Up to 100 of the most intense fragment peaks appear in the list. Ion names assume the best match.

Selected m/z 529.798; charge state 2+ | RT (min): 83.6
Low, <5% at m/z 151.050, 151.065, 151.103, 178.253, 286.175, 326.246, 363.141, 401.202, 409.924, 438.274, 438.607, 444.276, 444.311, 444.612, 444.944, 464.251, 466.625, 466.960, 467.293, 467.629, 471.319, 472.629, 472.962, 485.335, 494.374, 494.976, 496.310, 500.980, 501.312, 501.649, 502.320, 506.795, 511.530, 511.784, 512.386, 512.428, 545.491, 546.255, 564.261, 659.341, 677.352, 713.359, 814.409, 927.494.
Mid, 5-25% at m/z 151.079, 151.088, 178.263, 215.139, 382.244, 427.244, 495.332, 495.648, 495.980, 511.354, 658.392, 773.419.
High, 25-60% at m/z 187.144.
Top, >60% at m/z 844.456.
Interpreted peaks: a2 187.144; b2 215.139; b3 286.175; y3 382.244; b4 401.202; b8++ 464.251; y4 495.332; b5-H2O 546.255; b5 564.261; y5 658.392; b6-H2O 659.341; b6 677.352; y6 773.419; b7 814.409; y7 844.456; b8 927.494
ID: TLADYLHLL, firm, 99%
Chemical formula: C50H79N11O14
Calculated monoisotopic mass: 1057.5808 Da
Bonds covered: 7 of 8
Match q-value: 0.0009
Organism: Homo sapiens

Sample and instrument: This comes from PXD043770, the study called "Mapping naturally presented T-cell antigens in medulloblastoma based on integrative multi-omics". The sample derives from Homo sapiens. Recorded for this sample: material: brain tumor tissue; clinical group: medulloblastoma; extract: HLA class I immunoprecipitation (W6/32). A protease was not used on the sample before the peptides were measured. Instrument: Orbitrap Fusion Lumos, CID.